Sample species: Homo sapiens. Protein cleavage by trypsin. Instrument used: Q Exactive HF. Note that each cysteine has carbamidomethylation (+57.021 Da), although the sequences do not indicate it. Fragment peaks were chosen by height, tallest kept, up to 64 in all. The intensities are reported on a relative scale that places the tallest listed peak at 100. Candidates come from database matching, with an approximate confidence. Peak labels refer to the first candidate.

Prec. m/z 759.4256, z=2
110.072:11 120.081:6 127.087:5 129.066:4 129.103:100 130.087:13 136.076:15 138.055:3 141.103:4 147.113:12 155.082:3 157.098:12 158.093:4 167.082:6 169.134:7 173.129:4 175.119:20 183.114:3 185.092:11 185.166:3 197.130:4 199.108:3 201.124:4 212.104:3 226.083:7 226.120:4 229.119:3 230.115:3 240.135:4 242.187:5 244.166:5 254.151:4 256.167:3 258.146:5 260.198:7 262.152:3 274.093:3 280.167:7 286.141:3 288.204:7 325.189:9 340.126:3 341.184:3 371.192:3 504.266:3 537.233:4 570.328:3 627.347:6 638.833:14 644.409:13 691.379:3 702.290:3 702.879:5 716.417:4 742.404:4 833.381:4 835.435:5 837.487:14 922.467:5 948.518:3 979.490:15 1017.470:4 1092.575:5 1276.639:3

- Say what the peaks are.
  147.113 [y1], 260.198 [y2], 691.379 [y6], 835.435 [y8], 922.467 [y9], 979.490 [y10], 1092.575 [y11], 638.833 [y13²⁺], 702.879 [y14²⁺], 242.187 [b2], 129.103 [y1-H2O], 130.087 [y1-NH3]

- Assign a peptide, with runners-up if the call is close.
  IKPSLGSGSCSALIK
How sure: 0.99